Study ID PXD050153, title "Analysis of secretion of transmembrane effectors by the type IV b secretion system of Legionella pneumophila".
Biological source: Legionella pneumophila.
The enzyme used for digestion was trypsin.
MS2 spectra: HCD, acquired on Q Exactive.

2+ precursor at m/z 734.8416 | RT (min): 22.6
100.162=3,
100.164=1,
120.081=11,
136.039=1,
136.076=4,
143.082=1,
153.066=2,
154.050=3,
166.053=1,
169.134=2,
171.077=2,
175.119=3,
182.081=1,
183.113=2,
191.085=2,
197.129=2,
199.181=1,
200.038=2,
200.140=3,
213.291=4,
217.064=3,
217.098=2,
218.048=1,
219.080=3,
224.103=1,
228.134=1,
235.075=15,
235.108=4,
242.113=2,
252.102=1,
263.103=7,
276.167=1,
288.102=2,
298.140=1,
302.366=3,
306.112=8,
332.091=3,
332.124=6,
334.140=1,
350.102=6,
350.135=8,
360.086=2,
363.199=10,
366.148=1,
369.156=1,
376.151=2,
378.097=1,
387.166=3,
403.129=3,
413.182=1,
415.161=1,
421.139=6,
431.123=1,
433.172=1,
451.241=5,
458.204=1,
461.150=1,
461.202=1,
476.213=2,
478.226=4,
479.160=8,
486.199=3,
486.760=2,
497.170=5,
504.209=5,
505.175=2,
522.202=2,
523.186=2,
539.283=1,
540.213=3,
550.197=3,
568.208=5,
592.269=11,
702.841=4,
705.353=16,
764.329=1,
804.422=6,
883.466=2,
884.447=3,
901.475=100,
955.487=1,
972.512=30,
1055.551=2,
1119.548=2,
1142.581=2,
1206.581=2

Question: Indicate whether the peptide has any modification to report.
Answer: Yes. Reportable: oxidation on M4.

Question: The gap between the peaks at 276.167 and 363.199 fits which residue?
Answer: With a residue mass of 87.032, serine (S) matches the gap of 87.032.

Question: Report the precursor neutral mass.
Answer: 1467.669 Da, from (m/z − 1.00728) × 2.

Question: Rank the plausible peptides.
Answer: FDSM[+15.9949]APVLNDSTR - high, 99%

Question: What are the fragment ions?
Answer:
- 120.081: imm. F
- 169.134: internal PV-CO
- 175.119: y1
- 191.085: internal M[+15.9949]A-CO
- 197.129: internal PV
- 200.140: internal LN-CO
- 217.064: internal SM[+15.9949]-H2O
- 219.080: internal M[+15.9949]A
- 228.134: internal LN
- 235.075: internal SM[+15.9949]
- 235.108: a2
- 263.103: b2
- 276.167: y2
- 288.102: internal SM[+15.9949]A-H2O
- 306.112: internal SM[+15.9949]A
- 332.091: internal DSM[+15.9949]-H2O
- 332.124: b3-H2O
- 350.102: internal DSM[+15.9949]
- 350.135: b3
- 363.199: y3
- 421.139: internal DSM[+15.9949]A
- 433.172: b4-CH4SO
- 451.241: y8++
- 461.202: y4-NH3
- 478.226: y4
- 479.160: b4-H2O
- 486.760: y9++
- 497.170: b4
- 504.209: b5-CH4SO
- 539.283: internal PVLND
- 540.213: a5
- 550.197: b5-H2O
- 568.208: b5
- 592.269: y5
- 702.841: prec-CH4SO++
- 705.353: y6
- 764.329: b7
- 804.422: y7
- 883.466: y8-H2O
- 884.447: y8-NH3
- 901.475: y8
- 955.487: y9-NH3
- 972.512: y9
- 1055.551: y10-CH4SO
- 1119.548: y10
- 1142.581: y11-CH4SO
- 1206.581: y11

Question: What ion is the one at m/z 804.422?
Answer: The signal at m/z 804.422 corresponds to y7, namely the last 7 residues (VLNDSTR), charge 1+.